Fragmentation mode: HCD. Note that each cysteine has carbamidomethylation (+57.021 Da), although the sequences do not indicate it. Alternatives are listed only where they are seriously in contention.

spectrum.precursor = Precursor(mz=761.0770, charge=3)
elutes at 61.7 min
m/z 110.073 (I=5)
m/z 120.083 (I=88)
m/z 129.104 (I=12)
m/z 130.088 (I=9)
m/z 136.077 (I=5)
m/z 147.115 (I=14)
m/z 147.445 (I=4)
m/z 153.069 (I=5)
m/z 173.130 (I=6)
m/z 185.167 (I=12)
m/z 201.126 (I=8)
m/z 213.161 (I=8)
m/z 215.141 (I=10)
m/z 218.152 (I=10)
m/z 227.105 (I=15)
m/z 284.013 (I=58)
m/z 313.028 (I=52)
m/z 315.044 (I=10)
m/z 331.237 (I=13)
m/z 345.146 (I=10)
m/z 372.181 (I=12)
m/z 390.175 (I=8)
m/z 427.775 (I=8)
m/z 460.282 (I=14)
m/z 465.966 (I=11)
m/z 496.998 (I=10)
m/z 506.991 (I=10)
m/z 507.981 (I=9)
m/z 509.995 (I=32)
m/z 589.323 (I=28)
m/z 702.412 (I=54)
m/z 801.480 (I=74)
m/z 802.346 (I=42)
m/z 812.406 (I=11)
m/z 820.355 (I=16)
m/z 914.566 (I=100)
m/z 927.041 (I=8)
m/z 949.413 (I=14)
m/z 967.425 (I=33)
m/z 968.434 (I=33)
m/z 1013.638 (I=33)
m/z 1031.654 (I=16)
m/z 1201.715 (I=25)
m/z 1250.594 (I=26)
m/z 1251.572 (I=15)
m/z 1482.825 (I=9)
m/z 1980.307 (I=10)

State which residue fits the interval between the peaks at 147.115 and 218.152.
A residue mass of 71.037, that of alanine (A), matches the observed gap of 71.037.

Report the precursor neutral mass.
Using (m/z − 1.00728) × 3, the mass is 2280.209 Da.

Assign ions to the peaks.
914.566	y8
120.083	imm(F)
801.480	y7
702.412	y6
802.346	b9-H2O
968.434	b10 iso1
1013.638	y9
967.425	b10
589.323	y5
1201.715	y11
820.355	b9
227.105	b2
949.413	b10-H2O
460.282	y4
147.115	y1
331.237	y3
372.181	internal IEE
185.167	internal VL-CO
129.104	y1-H2O
218.152	y2
130.088	y1-NH3
201.126	y2-NH3
213.161	internal VL
136.077	imm(Y)

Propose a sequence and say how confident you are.
PEYGGTGASFLSTVLVIEELAK
Certainty: secure
Other contenders: -

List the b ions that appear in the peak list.
b2, b9 and b10.